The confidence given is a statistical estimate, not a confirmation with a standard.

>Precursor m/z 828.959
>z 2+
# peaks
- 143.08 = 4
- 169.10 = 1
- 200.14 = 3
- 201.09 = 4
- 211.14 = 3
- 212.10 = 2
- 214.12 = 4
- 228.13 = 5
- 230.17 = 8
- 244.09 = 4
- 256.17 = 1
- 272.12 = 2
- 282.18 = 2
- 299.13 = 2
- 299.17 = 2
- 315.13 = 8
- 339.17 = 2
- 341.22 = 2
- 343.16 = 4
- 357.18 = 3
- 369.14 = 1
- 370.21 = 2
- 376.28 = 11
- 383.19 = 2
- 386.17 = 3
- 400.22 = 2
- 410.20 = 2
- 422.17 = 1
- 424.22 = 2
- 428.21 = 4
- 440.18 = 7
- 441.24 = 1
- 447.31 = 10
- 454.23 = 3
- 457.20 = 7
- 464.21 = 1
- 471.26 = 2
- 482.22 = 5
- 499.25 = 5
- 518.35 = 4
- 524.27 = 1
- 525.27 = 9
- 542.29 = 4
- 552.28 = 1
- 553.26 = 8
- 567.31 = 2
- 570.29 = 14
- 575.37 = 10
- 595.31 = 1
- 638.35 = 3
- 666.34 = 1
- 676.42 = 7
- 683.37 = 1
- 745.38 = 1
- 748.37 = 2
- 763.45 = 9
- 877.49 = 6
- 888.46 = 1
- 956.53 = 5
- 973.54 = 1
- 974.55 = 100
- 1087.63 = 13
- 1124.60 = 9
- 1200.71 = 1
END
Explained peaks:
376.28,y1 +K(tmt)
447.31,y2 +A
518.35,y3 +A
575.37,y4 +G
676.42,y5 +T
763.45,y6 +S
877.49,y7 +N
974.55,y8 +P
1087.63,y9 +I
1200.71,y10 +I
143.08,b2 +AA
214.12,b3 +A
343.16,b4 +E
457.20,b5 +N
570.29,b6 +I
683.37,b7 +I
956.53,y8-H2O
440.18,b5-NH3
552.28,b6-H2O
553.26,b6-NH3
666.34,b7-NH3
542.29,a6
200.14,internal NI-CO
201.09,internal AE
211.14,internal IP
212.10,internal PN
228.13,internal NI
244.09,internal EN
272.12,internal AAE
299.13,internal PNS
315.13,internal AEN
339.17,internal ENI-H2O
341.22,internal NII
357.18,internal ENI
386.17,internal AAEN
428.21,internal AENI
230.17,intact tag
Proposed peptides: {"AAAENIIPNSTGAAK(tmt)": "confident, 99%"}
Mods: a TMT 6/10/11-plex tag on K15
Monoisotopic mass: 1655.9045 Da
Intensity explained: 81%
Cleavages seen: 13 of 14
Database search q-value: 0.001
Residues the ladder does not order: none

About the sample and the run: The biological material was derived from Staphylococcus aureus. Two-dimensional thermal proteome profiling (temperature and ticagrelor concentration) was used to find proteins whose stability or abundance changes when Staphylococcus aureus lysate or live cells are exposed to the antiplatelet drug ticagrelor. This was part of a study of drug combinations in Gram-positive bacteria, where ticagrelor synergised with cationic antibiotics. Cells or lysate treated with ticagrelor doses, heated across a temperature range; soluble protein collected, processed by modified SP3, trypsin-digested, TMT-labelled, analysed by shotgun LC-MS/MS on a Q Exactive Orbitrap. The sample: tmt mix: ticagrelor doses and temperatures (2D thermal proteome profiling). The digestion used trypsin. Instrument: Q Exactive.